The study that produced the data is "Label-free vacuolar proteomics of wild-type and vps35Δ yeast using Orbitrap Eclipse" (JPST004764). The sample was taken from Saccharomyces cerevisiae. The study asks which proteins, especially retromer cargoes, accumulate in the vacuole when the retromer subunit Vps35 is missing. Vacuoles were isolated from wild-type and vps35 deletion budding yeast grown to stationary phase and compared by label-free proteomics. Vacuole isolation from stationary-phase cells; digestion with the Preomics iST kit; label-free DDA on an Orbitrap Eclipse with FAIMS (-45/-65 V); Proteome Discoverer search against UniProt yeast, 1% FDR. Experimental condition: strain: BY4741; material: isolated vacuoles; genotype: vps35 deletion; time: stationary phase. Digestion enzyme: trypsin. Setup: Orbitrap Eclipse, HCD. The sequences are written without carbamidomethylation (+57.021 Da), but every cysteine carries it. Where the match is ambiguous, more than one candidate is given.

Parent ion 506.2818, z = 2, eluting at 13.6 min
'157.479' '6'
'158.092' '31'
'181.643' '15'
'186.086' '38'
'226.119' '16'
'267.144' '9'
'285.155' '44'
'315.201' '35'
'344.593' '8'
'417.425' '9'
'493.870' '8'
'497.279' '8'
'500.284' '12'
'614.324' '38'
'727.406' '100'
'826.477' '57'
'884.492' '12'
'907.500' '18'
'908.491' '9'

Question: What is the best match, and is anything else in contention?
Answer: NAVLNANPAK
Chance of being right: 99%

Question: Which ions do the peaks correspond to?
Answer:
mz,ion
727.406,y7
826.477,y8
285.155,b3
614.324,y6
186.086,b2
315.201,y3
158.092,a2
500.284,y5
267.144,b3-H2O
497.279,prec-H2O++

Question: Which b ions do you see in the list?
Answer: b2 and b3.